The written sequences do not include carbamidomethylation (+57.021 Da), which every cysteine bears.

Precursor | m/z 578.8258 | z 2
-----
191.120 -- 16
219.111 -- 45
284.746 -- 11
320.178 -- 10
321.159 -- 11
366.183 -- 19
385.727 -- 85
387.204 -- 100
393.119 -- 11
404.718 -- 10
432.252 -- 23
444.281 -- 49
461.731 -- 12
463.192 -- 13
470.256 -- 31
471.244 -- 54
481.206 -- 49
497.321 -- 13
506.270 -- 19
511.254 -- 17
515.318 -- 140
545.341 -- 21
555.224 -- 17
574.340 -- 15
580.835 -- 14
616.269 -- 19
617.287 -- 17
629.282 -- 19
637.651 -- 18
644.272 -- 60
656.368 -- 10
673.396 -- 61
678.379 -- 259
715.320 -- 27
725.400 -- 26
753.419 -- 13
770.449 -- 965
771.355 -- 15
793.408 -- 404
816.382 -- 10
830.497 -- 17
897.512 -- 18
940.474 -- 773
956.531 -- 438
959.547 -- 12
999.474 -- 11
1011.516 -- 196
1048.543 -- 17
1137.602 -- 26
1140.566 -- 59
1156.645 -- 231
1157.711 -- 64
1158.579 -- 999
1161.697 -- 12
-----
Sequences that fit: {"SLWPQIK[+72.0211]GR": "medium"}
Precursor neutral mass: 1155.637 Da
Peak labels: 385.727 y6²⁺, 387.204 b3, 432.252 y3, 470.256 y7-NH3²⁺, 545.341 y4, 656.368 y5-NH3, 673.396 y5, 725.400 b6, 753.419 y6-NH3, 770.449 y6, 956.531 y7, 1156.645 precursor

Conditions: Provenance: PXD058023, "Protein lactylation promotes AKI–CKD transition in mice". The sample originates from Mus musculus. Experimental condition: material: kidney. Proteolysis was carried out with trypsin. Data were collected on timsTOF Pro. Peaks come from MaxQuant's processed lists, in which most multiply charged fragments are given as 1+.